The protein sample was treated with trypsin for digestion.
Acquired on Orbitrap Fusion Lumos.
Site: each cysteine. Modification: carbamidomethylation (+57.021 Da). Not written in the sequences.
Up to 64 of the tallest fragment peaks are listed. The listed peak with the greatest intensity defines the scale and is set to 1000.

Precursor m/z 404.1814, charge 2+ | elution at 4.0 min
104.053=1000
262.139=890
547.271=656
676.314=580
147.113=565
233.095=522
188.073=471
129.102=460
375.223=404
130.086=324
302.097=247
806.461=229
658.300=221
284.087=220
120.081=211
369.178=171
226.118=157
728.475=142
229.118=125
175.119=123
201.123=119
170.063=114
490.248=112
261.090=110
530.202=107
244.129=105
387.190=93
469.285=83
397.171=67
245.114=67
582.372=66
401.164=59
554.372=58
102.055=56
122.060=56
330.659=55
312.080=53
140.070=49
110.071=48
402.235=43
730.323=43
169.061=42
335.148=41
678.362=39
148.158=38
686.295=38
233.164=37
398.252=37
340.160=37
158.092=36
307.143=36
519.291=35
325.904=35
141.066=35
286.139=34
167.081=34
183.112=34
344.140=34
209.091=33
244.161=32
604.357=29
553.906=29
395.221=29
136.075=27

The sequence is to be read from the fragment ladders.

The precursor sits at m/z 404.1814 with charge 2+, so the neutral mass is 806.348 Da.

Starting from water plus a proton (19.018), the y series reads from the C-terminus:
y1 147.113: +128.095 = K
y2 262.139: +115.026 = D
y3 375.223: +113.084 = L/I
y4 490.248: +115.025 = D
y5 547.271: +57.023 = G
y6 676.314: +129.043 = E
From the end of the y ladder to the whole peptide (MH+): 131.04 = M

The matched sequence, MEGDIDK, has a theoretical mass of 806.348 Da. The mass differences alone cannot distinguish L from I.

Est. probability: 99%
Peak assignments: [(102.055, "immonium E"), (104.053, "immonium M"), (129.102, "y1-H2O"), (130.086, "y1-NH3"), (147.113, "y1"), (201.123, "int. DI-CO"), (229.118, "int. DI"), (233.095, "a2"), (244.129, "y2-H2O"), (245.114, "y2-NH3"), (261.090, "b2"), (262.139, "y2"), (284.087, "int. EGD-H2O"), (286.139, "int. GDI"), (302.097, "int. EGD"), (375.223, "y3"), (401.164, "int. GDID"), (490.248, "y4"), (547.271, "y5"), (658.300, "y6-H2O"), (676.314, "y6")]